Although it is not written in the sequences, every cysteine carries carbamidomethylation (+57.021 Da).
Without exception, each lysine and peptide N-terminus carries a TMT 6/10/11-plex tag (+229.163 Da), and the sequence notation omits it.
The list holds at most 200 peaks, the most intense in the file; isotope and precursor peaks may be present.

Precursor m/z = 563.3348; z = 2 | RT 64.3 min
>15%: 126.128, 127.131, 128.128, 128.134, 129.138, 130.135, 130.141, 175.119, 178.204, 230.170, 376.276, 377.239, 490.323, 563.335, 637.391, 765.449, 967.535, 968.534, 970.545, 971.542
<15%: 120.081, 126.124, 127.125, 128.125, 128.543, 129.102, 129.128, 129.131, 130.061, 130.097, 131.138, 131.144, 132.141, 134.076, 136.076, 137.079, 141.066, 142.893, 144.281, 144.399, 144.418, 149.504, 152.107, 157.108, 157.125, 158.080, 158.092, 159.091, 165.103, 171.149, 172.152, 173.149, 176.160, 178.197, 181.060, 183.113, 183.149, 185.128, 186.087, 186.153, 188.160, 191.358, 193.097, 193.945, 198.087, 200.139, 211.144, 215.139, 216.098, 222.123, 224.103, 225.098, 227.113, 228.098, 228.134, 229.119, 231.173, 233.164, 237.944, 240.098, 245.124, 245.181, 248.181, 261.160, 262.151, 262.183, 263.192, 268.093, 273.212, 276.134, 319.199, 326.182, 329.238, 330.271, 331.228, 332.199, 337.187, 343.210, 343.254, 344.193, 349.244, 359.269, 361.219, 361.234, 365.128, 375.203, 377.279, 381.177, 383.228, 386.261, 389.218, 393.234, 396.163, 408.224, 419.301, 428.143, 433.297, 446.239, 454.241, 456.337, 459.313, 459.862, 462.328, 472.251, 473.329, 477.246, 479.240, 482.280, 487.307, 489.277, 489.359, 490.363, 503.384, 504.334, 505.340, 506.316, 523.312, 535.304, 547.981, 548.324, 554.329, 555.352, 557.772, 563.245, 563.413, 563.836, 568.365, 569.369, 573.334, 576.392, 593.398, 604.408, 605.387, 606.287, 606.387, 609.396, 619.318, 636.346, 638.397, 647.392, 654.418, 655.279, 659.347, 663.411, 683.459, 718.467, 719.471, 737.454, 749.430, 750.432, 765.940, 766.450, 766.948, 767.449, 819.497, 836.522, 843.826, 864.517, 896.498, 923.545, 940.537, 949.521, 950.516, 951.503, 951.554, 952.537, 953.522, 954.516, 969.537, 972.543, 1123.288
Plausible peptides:
* FLFQVSR (very strong, 99%)
Monoisotopic mass: 1124.6545 Da; Matched intensity: 60%; Backbone bonds with an ion: 6 of 6; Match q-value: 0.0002; Taxon: Mus musculus
Fragment assignments: 120.081 F immonium, 126.124 reporter ion, 126.128 reporter ion, 127.125 reporter ion, 127.131 reporter ion, 128.125 reporter ion, 128.128 reporter ion, 128.134 reporter ion, 129.128 reporter ion, 129.131 reporter ion, 129.138 reporter ion, 130.135 reporter ion, 130.141 reporter ion, 131.138 reporter ion, 131.144 reporter ion, 132.141 reporter ion isotope, 157.108 y1-H2O+, 158.092 y1-NH3+, 175.119 y1+, 230.170 whole tag, 231.173 whole tag isotope, 245.124 y2-NH3+, 262.151 y2+, 343.210 y3-H2O+, 344.193 y3-NH3+, 349.244 a1+, 361.219 y3+, 375.203 int. FQV, 377.239 b1+, 389.218 int. LFQ, 462.328 a2+, 472.251 y4-NH3+, 489.277 y4+, 490.323 b2+, 554.329 parent-H2O++, 563.335 parent++, 563.836 parent++ isotope, 609.396 a3+, 619.318 y5-NH3+, 636.346 y5+, 637.391 b3+, 638.397 b3+ isotope, 737.454 a4+, 749.430 y6+, 750.432 y6+ isotope, 765.449 b4+, 766.450 b4+ isotope, 767.449 b4+ 2nd isotope, 836.522 a5+, 864.517 b5+, 951.554 b6+

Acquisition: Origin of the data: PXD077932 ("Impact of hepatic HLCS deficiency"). The sample was prepared from Mus musculus. Digested with trypsin. MS instrument: Orbitrap Fusion Lumos | fragmentation: HCD.